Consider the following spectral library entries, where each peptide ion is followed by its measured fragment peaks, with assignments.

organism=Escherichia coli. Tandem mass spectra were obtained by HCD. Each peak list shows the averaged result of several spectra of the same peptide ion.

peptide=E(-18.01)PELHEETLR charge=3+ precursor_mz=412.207
86.097 100 imm(L/I)
102.055 43 imm(E)
110.072 78 imm(H)
120.081 23
124.457 10
124.468 10
124.477 11
124.492 16
124.514 16
124.524 13
127.087 9
129.066 7
129.102 16
136.076 53
147.113 7
155.081 8
158.092 7 y1-NH3
161.128 5
166.061 7
173.128 8
175.119 39 y1
181.097 74 a2
185.165 78
197.128 10 int(TL-H2O)
209.092 48 b2
213.160 17
215.139 14 int(TL)
223.155 6 int(LH-CO)
227.102 5 int(PE)
232.165 8
234.124 7
239.114 5 int(HE-CO)
240.098 10
251.150 16 int(LH)
267.108 8 int(HE)
272.171 6
288.203 20 y2
299.139 10
301.773 10
301.791 9
333.213 6
334.187 7
338.134 9 b3
341.145 5
362.182 17
371.240 9 y3-H2O
380.229 5
388.230 5
389.251 18 y3
392.701 28 y6²⁺
408.224 13
457.276 12
491.225 5
496.279 7
504.759 12 y8-H2O²⁺
518.293 24 y4
554.329 11
611.351 67
629.325 8 y5-H2O
647.335 55 y5
659.339 5
666.356 7
710.419 9
784.394 11 y6
Match confidence: firm, 99%